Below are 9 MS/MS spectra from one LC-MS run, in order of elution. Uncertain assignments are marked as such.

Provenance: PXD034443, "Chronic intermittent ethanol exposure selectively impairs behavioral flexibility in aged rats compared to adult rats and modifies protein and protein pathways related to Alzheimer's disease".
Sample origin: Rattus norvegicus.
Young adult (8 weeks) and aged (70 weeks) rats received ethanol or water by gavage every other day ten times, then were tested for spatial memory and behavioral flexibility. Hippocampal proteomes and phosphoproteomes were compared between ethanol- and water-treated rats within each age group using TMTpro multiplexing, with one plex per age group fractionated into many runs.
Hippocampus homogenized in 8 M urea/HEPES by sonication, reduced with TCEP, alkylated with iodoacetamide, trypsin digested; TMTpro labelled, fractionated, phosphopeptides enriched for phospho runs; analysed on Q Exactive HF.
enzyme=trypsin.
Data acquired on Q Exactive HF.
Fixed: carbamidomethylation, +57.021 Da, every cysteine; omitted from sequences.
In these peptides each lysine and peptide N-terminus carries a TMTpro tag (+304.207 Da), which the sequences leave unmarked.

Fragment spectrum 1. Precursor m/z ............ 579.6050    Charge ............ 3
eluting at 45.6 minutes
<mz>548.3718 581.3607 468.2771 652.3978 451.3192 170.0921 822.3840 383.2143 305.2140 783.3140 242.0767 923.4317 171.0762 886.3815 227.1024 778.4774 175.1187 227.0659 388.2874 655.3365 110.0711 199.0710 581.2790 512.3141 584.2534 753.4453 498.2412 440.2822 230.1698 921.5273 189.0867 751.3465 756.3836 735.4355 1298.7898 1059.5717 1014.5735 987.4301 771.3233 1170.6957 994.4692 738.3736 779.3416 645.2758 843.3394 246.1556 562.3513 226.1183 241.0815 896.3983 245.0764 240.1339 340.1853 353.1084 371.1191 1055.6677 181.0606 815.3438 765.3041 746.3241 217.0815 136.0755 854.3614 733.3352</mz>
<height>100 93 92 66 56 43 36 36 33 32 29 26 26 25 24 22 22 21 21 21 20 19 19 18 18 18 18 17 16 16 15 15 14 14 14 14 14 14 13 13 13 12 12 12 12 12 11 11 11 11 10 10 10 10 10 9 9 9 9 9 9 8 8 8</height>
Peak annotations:
m/z 175.1187: y1
m/z 246.1556: y2
m/z 383.2143: y3
m/z 498.2412: y4
m/z 645.2758: y5
m/z 746.3241: y6
m/z 468.2771: b1
m/z 581.3607: b2
m/z 652.3978: b3
m/z 753.4453: b4
m/z 581.2790: y5-CH4SO
m/z 815.3438: y7-H3PO4
m/z 886.3815: y8-H3PO4
m/z 987.4301: y9-H3PO4
m/z 735.4355: b4-H2O
m/z 440.2822: a1
m/z 110.0711: Imm-H
m/z 136.0755: Imm-Y
m/z 305.2140: whole tag
Top candidate: YLATAS(ph)TM(ox)DHAR
Certainty: 95%
Runners-up: none close
Chemical formula: C64[13C]7H115N18[15N]2O26PS | Bonds covered: 10 of 11

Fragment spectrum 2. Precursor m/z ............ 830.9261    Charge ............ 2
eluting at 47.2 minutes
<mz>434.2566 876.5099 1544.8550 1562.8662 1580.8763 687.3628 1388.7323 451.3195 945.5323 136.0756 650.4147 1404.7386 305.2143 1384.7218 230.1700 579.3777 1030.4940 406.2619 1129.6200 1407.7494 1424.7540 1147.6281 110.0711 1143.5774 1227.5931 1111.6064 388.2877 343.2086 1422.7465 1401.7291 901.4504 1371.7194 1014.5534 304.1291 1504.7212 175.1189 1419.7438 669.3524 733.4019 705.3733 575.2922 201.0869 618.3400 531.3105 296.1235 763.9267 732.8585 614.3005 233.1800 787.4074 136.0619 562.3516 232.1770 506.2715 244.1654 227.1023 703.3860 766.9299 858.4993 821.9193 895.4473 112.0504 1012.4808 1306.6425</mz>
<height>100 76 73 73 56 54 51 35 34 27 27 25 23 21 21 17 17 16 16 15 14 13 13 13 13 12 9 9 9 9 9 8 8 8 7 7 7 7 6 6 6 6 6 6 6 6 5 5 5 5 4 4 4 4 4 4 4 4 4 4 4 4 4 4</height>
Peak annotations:
m/z 451.3195: y1
m/z 579.3777: y2
m/z 650.4147: y3
m/z 876.5099: y5
m/z 1227.5931: y8
m/z 614.3005: y8^2
m/z 434.2566: b1
m/z 531.3105: b2
m/z 618.3400: b3
m/z 562.3516: y2-NH3
m/z 858.4993: y5-H2O
m/z 945.5323: y6-H3PO4
m/z 1129.6200: y8-H3PO4
m/z 687.3628: b4-H3PO4
m/z 406.2619: a1
m/z 821.9193: parent-H2O^2
m/z 305.2143: whole tag
Top candidate: EPSS(ph)PEAQK
Certainty: 99%
Runners-up: none close
Chemical formula: C56[13C]14H116N13[15N]4O26P | Bonds covered: 7 of 8

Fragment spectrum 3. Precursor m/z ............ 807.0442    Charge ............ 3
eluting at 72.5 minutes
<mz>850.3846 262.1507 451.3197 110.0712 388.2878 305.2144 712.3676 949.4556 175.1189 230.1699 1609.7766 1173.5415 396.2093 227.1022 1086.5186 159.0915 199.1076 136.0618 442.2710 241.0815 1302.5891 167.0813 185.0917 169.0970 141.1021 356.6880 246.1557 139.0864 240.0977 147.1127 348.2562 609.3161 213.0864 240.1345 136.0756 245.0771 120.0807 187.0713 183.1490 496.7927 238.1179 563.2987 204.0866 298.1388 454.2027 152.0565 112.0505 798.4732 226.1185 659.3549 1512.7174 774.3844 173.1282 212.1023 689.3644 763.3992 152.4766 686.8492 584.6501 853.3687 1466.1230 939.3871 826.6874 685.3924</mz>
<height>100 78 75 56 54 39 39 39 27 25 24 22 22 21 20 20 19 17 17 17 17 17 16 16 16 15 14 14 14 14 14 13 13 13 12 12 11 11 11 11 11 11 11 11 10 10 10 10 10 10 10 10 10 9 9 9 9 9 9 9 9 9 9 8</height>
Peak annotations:
m/z 175.1189: y1
m/z 262.1507: y2
m/z 850.3846: y7
m/z 949.4556: y8
m/z 1086.5186: y9
m/z 1173.5415: y10
m/z 1302.5891: y11
m/z 1512.7174: y13
m/z 1609.7766: y14
m/z 442.2710: b1
m/z 454.2027: b5^2
m/z 712.3676: b4-H3PO4
m/z 356.6880: b4-H3PO4^2
m/z 686.8492: b10-H3PO4^2
m/z 774.3844: parent-H3PO4^3
m/z 212.1023: int NP
m/z 110.0712: Imm-H
m/z 159.0915: Imm-W
m/z 305.2144: whole tag
Top candidate: HS(ph)SNPPLESHVGWVMDSR
Certainty: 50%
Runners-up: HSS(ph)NPPLESHVGWVMDSR (confidence 50%)
Localization is not certain.

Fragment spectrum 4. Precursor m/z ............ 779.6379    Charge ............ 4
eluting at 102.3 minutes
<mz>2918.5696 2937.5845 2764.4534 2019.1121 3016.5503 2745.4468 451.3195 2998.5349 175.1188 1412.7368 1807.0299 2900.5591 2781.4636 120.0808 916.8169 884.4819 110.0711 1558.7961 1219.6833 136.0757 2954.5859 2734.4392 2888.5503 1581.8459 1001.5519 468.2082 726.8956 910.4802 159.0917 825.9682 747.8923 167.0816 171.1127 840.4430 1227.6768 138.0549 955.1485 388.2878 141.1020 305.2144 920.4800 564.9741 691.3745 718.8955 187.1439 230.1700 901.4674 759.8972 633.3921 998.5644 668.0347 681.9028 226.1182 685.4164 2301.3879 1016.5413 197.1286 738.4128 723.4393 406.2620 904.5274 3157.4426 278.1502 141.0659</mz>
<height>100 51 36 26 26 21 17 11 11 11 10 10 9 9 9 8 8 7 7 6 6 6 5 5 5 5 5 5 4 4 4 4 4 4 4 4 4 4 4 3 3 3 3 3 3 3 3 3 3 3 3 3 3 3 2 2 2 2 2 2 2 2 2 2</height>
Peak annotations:
m/z 175.1188: y1
m/z 884.4819: y7
m/z 1227.6768: y10
m/z 825.9682: y14^2
m/z 1807.0299: y15
m/z 2019.1121: y17
m/z 1001.5519: y17-NH3^2
m/z 120.0808: Imm-F
m/z 305.2144: whole tag
Top candidate: SS(ph)SLGNS(ph)PDRGPLRPFVPEQELLR
Certainty: 35%
Runners-up: S(ph)SSLGNS(ph)PDRGPLRPFVPEQELLR (confidence 25%); SSS(ph)LGNS(ph)PDRGPLRPFVPEQELLR (confidence 20%); another sequence or form (confidence 20%)
Localization is not certain.

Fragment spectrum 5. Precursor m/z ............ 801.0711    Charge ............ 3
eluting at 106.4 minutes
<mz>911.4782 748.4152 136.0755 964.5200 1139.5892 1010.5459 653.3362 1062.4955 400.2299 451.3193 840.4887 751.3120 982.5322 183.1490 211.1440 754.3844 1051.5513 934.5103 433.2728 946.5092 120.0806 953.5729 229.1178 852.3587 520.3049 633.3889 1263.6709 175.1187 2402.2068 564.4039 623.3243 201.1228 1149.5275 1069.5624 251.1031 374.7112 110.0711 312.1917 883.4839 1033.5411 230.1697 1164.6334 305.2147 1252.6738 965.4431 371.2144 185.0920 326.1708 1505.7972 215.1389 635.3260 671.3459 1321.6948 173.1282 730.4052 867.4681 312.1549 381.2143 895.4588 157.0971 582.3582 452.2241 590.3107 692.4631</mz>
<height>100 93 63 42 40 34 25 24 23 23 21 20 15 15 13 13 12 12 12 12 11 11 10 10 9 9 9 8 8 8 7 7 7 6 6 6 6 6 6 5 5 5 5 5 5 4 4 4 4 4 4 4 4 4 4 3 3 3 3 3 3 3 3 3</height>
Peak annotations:
m/z 175.1187: y1
m/z 400.2299: y3
m/z 751.3120: y6
m/z 852.3587: y7
m/z 965.4431: y8
m/z 1062.4955: y9
m/z 1149.5275: y10
m/z 433.2728: b1
m/z 520.3049: b2
m/z 633.3889: b3
m/z 748.4152: b4
m/z 911.4782: b5
m/z 1010.5459: b6
m/z 1139.5892: b7
m/z 1252.6738: b8
m/z 653.3362: y6-H3PO4
m/z 754.3844: y7-H3PO4
m/z 867.4681: y8-H3PO4
m/z 964.5200: y9-H3PO4
m/z 1051.5513: y10-H3PO4
m/z 1164.6334: y11-H3PO4
m/z 730.4052: b4-H2O
m/z 1321.6948: b9-H2O
m/z 883.4839: a5
m/z 157.0971: int SP-CO
m/z 173.1282: int SL-CO
m/z 183.1490: int PL-CO
m/z 185.0920: int SP
m/z 201.1228: int SL
m/z 211.1440: int PL
m/z 215.1389: int LT
m/z 229.1178: int LD
m/z 312.1917: int PLT
m/z 136.0755: Imm-Y
m/z 305.2147: whole tag
Top candidate: QSLDYVELSPLTPSS(ph)PQR
Certainty: 90%
Runners-up: QSLDYVELSPLTPS(ph)SPQR (confidence 10%)
Localization is not certain.
Chemical formula: C96[13C]7H167N24[15N]2O37P | Bonds covered: 14 of 17

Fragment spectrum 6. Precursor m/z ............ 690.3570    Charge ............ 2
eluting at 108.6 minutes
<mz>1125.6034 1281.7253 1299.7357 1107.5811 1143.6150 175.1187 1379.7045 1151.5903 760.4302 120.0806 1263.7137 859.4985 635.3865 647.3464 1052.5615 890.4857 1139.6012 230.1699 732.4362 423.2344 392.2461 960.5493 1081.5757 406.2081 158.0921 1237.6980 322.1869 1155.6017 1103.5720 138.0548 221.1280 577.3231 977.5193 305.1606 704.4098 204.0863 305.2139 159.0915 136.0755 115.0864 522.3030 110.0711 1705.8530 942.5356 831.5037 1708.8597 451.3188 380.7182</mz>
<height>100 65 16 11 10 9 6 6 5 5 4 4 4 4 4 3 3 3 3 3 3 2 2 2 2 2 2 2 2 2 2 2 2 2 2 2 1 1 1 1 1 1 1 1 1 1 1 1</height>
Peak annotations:
m/z 175.1187: y1
m/z 322.1869: y2
m/z 423.2344: y3
m/z 522.3030: y4
m/z 635.3865: y5
m/z 392.2461: b1
m/z 158.0921: y1-NH3
m/z 305.1606: y2-NH3
m/z 406.2081: y3-NH3
m/z 704.4098: y6-H3PO4
m/z 890.4857: y7-H3PO4
m/z 647.3464: b3-H3PO4
m/z 760.4302: b4-H3PO4
m/z 859.4985: b5-H3PO4
m/z 960.5493: b6-H3PO4
m/z 1379.7045: parent
m/z 120.0806: Imm-F
m/z 159.0915: Imm-W
m/z 305.2139: whole tag
Top candidate: SWS(ph)LVTFR
Certainty: 99%
Runners-up: none close
Chemical formula: C55[13C]7H96N13[15N]2O18P | Bonds covered: 6 of 7

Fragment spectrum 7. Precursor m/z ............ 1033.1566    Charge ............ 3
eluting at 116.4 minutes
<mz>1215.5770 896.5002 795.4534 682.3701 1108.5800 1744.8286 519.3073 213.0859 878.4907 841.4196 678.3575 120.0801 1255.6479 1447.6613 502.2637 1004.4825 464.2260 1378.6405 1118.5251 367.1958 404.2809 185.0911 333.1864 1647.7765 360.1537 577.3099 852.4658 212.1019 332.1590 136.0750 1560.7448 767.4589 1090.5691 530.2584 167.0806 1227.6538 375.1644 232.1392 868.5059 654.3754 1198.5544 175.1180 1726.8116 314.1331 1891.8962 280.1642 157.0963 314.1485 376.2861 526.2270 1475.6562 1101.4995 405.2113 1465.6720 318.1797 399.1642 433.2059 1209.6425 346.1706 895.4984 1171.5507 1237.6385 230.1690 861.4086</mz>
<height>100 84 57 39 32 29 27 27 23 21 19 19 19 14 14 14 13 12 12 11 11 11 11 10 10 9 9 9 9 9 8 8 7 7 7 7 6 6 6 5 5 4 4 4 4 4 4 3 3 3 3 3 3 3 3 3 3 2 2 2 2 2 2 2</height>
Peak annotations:
m/z 175.1180: y1
m/z 232.1392: y2
m/z 333.1864: y3
m/z 464.2260: y4
m/z 577.3099: y5
m/z 678.3575: y6
m/z 841.4196: y7
m/z 1004.4825: y8
m/z 1118.5251: y9
m/z 1215.5770: y10
m/z 1378.6405: y11
m/z 404.2809: b1
m/z 519.3073: b2
m/z 682.3701: b3
m/z 795.4534: b4
m/z 896.5002: b5
m/z 1108.5800: b7
m/z 1255.6479: b8
m/z 1198.5544: y10-NH3
m/z 1447.6613: y12-H3PO4
m/z 1560.7448: y13-H3PO4
m/z 1647.7765: y14-H3PO4
m/z 1744.8286: y15-H3PO4
m/z 1891.8962: y16-H3PO4
m/z 878.4907: b5-H2O
m/z 1090.5691: b7-H2O
m/z 1237.6385: b8-H2O
m/z 376.2861: a1
m/z 654.3754: a3
m/z 767.4589: a4
m/z 868.5059: a5
m/z 1227.6538: a8
m/z 157.0963: int PS-CO
m/z 167.0806: int PS-H2O
m/z 185.0911: int PS
m/z 212.1019: int PN
m/z 213.0859: int PD
m/z 314.1331: int TPD
m/z 314.1485: int FPS-H2O
m/z 332.1590: int FPS
m/z 360.1537: int PDF
m/z 375.1644: int YPN
m/z 120.0801: Imm-F
m/z 136.0750: Imm-Y
Top candidate: VDYLTPDFPSLS(ph)YPNYYTLMTGR
Certainty: 75%
Runners-up: VDYLTPDFPS(ph)LSYPNYYTLMTGR (confidence 20%)
Localization is not certain.

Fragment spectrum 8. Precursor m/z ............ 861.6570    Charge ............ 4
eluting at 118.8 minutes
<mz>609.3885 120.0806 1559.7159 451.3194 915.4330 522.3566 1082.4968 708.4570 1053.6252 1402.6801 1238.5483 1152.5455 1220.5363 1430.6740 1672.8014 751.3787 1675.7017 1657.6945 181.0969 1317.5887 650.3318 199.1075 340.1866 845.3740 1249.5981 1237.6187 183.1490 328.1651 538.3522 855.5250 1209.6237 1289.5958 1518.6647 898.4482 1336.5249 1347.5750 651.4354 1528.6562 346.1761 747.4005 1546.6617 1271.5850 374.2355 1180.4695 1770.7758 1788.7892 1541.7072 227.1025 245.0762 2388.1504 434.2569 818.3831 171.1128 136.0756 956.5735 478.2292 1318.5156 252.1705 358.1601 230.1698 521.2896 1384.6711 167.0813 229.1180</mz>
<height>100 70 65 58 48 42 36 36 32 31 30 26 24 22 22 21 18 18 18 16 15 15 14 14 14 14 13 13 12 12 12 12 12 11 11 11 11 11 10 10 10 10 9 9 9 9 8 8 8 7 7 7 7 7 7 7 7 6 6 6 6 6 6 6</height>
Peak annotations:
m/z 451.3194: y1
m/z 522.3566: y2
m/z 609.3885: y3
m/z 708.4570: y4
m/z 855.5250: y5
m/z 956.5735: y6
m/z 1053.6252: y7
m/z 434.2569: b1
m/z 521.2896: b2
m/z 650.3318: b3
m/z 751.3787: b4
m/z 898.4482: b5
m/z 1180.4695: b7
m/z 1082.4968: b7-H3PO4
m/z 1336.5249: b9-H3PO4
m/z 1546.6617: b11-H3PO4
m/z 1675.7017: b12-H3PO4
m/z 1788.7892: b13-H3PO4
m/z 171.1128: int PT-CO
m/z 181.0969: int PT-H2O
m/z 199.1075: int PT
m/z 229.1180: int ID
m/z 245.0762: int DE
m/z 328.1651: int FPT-H2O
m/z 340.1866: int PIE
m/z 346.1761: int FPT
m/z 358.1601: int IDE
m/z 120.0806: Imm-F
Top candidate: ESETFS(ph)DSS(ph)PIEIIDEFPTFVSAK
Certainty: 80%
Runners-up: ESETFS(ph)DS(ph)SPIEIIDEFPTFVSAK (confidence 15%)
Localization is not certain.

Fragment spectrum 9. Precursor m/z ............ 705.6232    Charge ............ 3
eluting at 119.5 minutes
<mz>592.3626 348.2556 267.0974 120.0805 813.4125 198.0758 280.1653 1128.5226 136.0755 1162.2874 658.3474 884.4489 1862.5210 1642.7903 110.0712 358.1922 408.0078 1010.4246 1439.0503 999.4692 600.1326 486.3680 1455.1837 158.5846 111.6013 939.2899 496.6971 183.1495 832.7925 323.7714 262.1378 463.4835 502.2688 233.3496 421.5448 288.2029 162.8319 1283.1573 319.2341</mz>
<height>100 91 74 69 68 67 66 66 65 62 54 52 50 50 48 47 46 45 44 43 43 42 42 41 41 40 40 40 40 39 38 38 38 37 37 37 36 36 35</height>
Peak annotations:
m/z 288.2029: y2
m/z 1010.4246: b5
m/z 136.0755: Imm-Y
Top candidate: SY(ph)PDYM(ox)YGS(ph)PGELR
Certainty: 25%
Runners-up: SY(ph)PDYM(ox)Y(ph)GSPGELR (confidence 15%); SYPDY(ph)M(ox)YGS(ph)PGELR (confidence 10%); another sequence or form (confidence 50%)
Localization is not certain.